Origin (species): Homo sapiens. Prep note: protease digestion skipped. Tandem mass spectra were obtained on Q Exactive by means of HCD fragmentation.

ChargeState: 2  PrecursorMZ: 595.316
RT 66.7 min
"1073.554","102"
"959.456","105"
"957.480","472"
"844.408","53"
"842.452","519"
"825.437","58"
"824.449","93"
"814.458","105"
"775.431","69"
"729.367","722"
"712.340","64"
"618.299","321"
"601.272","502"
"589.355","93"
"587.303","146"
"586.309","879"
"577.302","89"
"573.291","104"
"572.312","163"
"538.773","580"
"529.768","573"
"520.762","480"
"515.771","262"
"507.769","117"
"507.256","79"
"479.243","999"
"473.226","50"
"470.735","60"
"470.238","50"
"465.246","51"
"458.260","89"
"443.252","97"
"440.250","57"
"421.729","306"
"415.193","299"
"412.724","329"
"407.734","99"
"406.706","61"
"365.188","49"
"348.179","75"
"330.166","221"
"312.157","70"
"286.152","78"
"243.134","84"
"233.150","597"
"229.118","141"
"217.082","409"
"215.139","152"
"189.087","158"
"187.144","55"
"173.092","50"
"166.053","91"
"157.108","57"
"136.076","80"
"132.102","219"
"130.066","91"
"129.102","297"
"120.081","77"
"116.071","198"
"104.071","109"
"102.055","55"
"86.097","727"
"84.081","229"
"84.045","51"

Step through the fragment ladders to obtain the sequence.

The precursor m/z of 595.316 at charge 2+ translates to a neutral mass of 1188.617 Da.

y series read C-terminus first; origin at water plus a proton (19.018):
y1 132.102: +113.084 = L/I
y2 233.150: +101.048 = T
y3 348.179: +115.029 = D
y5 589.355: +241.176 = perhaps K + L/I (order unknown)
y6 775.431: +186.076 = W
From the final y ion to the full peptide (MH+): 414.19 = an open gap

b series read N-terminus first; origin at a proton (1.007):
b2 286.152: +285.145 = perhaps E + R, or V + W (order unknown)
b3 415.193: +129.041 = E
b4 601.272: +186.079 = W
b5 729.367: +128.095 = K
b6 842.452: +113.085 = L/I
b7 957.480: +115.028 = D
From the last b ion to the whole peptide (MH+ - H2O): 214.13 = perhaps L/I + T (order unknown)

The steps fix [gap 285.145]EWKLDTL, where a mass stands for residues that they leave open. L is written for L/I.

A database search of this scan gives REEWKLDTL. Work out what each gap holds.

285.145 = RE (calculated 285.144)
The whole peptide comes to 1188.614 Da, against 1188.617 measured.

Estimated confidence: almost certain
Identified fragments:
84.045,imm E-H2O
84.081,imm K-NH3
86.097,imm L/I
102.055,imm E
132.102,y1
189.087,int(DT-CO)
215.139,y2-H2O
217.082,int(DT)
229.118,int(LD)
233.150,y2
286.152,b2
330.166,y3-H2O
348.179,y3
365.188,b5^2
412.724,b6-H2O^2
415.193,b3
421.729,b6^2
443.252,y4-H2O
458.260,int(KLDT)
470.238,b7-H2O^2
470.735,b7-NH3^2
479.243,b7^2
520.762,b8-H2O^2
529.768,b8^2
586.309,precursor-H2O^2
589.355,y5
601.272,b4
712.340,b5-NH3
729.367,b5
775.431,y6
814.458,a6
824.449,b6-H2O
842.452,b6
957.480,b7